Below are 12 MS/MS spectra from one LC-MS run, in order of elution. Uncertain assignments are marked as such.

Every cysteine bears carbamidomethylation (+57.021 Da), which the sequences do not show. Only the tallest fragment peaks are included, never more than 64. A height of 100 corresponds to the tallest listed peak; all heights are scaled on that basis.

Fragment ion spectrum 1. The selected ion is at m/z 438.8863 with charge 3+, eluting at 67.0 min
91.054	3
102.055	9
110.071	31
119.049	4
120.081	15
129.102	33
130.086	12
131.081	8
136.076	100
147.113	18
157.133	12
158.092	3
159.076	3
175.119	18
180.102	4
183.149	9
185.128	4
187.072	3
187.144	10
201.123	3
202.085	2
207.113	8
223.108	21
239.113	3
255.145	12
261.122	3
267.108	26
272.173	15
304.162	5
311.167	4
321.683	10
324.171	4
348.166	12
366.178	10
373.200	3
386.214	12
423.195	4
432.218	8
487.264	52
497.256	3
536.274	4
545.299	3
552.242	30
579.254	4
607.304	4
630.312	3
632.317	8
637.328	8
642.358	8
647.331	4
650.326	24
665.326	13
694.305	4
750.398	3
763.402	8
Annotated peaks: immonium Y 136.076, y4 487.264, immonium H 110.071, b5 552.242, b2 267.108, y5 650.326, y1 175.119, y2 272.173, b6 665.326, y2-NH3 255.145, b3-H2O 348.166, y3 386.214, b3 366.178, immonium E 102.055, a6 637.328, y6 763.402, y5-H2O 632.317, b4 423.195, int GE-CO 159.076, a2 239.113, y1-NH3 158.092, y6-H2O^2 373.200, int GE 187.072
Possible peptides: {"HEVGELYTNPR": "99%"}

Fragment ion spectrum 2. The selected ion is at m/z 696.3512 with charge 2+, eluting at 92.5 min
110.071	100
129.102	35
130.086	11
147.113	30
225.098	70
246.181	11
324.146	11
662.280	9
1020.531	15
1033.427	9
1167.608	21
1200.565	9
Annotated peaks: immonium H 110.071, b2 225.098, y1-H2O 129.102, y1 147.113, y10 1167.608, y9 1020.531, y2 246.181, y1-NH3 130.086, b9 1033.427, int PTNSFD 662.280
Possible peptides: {"HSFPTNSFDIVK": "90%"}

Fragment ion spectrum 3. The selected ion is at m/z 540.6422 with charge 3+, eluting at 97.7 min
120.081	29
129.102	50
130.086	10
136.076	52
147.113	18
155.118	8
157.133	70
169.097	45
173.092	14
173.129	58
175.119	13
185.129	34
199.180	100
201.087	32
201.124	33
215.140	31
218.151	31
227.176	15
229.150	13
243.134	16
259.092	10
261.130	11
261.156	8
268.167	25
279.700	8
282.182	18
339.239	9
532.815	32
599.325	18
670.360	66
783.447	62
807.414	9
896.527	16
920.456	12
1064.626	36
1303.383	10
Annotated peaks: a2 199.180, y6 670.360, y7 783.447, y10 1064.626, y10^2 532.815, y5 599.325, int PAI 282.182, y8 896.527, b2 227.176, y1 175.119
Possible peptides: {"IIEEAPAIIASSHIR": "99%"}

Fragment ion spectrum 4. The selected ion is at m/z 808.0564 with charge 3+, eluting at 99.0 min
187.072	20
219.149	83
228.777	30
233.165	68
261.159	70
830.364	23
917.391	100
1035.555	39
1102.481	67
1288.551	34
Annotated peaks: y7 917.391, b2 261.159, a2 233.165, y9 1102.481, b9 1035.555, y11 1288.551, y6 830.364, int GE 187.072
Possible peptides: {"FIVKPYGTEVGEGQSANFYCR": "90%"}

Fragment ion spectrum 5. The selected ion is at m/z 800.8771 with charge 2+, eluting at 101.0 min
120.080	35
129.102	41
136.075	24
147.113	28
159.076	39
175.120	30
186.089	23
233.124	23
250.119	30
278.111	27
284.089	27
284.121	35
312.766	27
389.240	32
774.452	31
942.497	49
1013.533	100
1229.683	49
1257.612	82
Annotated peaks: y9 1013.533, y11 1257.612, y8 942.497, y1-H2O 129.102, b2 159.076, immonium F 120.080, y3 389.240, y1 147.113, immonium Y 136.075, int GQ 186.089
Possible peptides: {"ASGQDEATYAAFLEK": "90%"}

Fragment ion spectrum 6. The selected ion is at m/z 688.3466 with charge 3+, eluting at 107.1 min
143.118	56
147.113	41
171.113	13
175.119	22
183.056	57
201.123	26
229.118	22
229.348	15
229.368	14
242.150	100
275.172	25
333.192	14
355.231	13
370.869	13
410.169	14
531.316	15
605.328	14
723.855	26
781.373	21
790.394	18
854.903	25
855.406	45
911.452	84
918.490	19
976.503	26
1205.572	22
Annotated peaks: b2 242.150, y17^2 911.452, y16^2 isotope 855.406, y1 147.113, y14^2 723.855, y2-NH3 201.123, y16^2 854.903, y3 275.172, y15^2 781.373, y9 918.490, y8 790.394, b3 355.231
Possible peptides: {"IQLFDGDDQLKGELTDGAK": "90%"}

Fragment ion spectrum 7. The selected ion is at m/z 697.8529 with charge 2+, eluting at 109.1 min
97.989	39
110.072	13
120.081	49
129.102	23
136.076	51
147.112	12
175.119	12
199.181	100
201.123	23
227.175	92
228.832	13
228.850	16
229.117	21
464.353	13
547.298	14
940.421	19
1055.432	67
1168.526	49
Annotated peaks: a2 199.181, b2 227.175, y8 1055.432, immonium Y 136.076, y9 1168.526, int ID-CO 201.123, int ID 229.117, y7 940.421, y4 547.298, y1 175.119
Possible peptides: {"ILIDDYDLVCR": "99%"}

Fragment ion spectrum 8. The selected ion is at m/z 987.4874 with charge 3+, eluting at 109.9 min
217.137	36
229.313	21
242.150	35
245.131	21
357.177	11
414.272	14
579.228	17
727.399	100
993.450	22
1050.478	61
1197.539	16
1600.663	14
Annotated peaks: y7 727.399, b2 242.150, y4 414.272, b3 357.177
Possible peptides: {"LQDSQFSLSPSSHVESEIYVPESPVAK": "60%", "another sequence or form": "40%"}

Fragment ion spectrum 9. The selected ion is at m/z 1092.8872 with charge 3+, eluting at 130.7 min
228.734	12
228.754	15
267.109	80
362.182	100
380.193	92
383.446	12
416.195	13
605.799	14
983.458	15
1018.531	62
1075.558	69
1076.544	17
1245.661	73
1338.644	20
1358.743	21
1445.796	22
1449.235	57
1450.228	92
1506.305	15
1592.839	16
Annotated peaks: b3-H2O 362.182, b3 380.193, b2 267.109, y11 1245.661, y9 1075.558, y8 1018.531, y26^2 1449.235, y12 1358.743, b12 1338.644, y14 1592.839, b9 983.458, b11^2 605.799
Possible peptides: {"HEIPGGQYTNLQFQAFSLGLGPQFDEVKR": "90%"}

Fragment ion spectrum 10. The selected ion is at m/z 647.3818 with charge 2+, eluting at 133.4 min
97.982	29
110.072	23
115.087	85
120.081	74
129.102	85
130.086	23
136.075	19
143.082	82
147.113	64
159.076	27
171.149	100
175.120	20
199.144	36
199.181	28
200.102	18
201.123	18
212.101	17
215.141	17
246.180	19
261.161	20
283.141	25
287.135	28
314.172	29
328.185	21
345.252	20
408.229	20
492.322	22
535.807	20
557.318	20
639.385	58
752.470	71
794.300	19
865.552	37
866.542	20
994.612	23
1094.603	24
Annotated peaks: int VV-CO 171.149, y1-H2O 129.102, a2 115.087, b2 143.082, immonium F 120.081, y6 752.470, y1 147.113, y5 639.385, y7 865.552, int VV 199.144, int GTQ 287.135, int GT 159.076, b4-H2O 283.141, y1-NH3 130.086, y4 492.322, int LFF 408.229, int LF 261.161, y3 345.252, y2 246.180, b3 200.102
Possible peptides: {"AAGTQLLFFVVK": "99%"}

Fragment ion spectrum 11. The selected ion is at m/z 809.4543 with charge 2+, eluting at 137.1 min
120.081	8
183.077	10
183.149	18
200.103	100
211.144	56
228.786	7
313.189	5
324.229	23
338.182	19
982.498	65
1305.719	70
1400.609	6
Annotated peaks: b2 200.103, y11 1305.719, y8 982.498, int IP 211.144, int IPI 324.229, y2 338.182, int IP-CO 183.149, b2-NH3 183.077, immonium F 120.081, b3 313.189
Possible peptides: {"AQIPIIPVVFSDYR": "90%"}

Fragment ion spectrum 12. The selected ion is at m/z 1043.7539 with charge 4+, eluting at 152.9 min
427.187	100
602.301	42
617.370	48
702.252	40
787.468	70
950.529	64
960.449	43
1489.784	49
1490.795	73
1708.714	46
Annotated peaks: y14 isotope 1490.795, y8 787.468, y9 950.529, y14 1489.784, y6 617.370, b6 602.301
Possible peptides: {"SCIAGLPPVEEHMTFNPNADEPLYPAEEIYGIVGSNLK": "60%", "another sequence or form": "40%"}

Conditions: The origin of the sample is Caenorhabditis elegans. The study asks how C. elegans encodes a learned salt concentration, and seeks neuronal targets of the kinase PKC-1. Neuron-specific proteins were biotinylated by pan-neuronal TurboID and enriched with streptavidin. Total and phosphopeptide profiles were then compared between pkc-1 loss-of-function mutants and worms expressing gain-of-function pkc-1 pan-neuronally, in triplicate. The sample: material: whole animals, neuronal proteins labelled by TurboID; genotype: pan-neuronal pkc-1(A160E) gain of function; pan-neuronal TurboID; time: young adult; extract: streptavidin-enriched proteins, total peptides. The enzyme used for digestion was trypsin. Fragmentation: HCD; instrument: Q Exactive HF.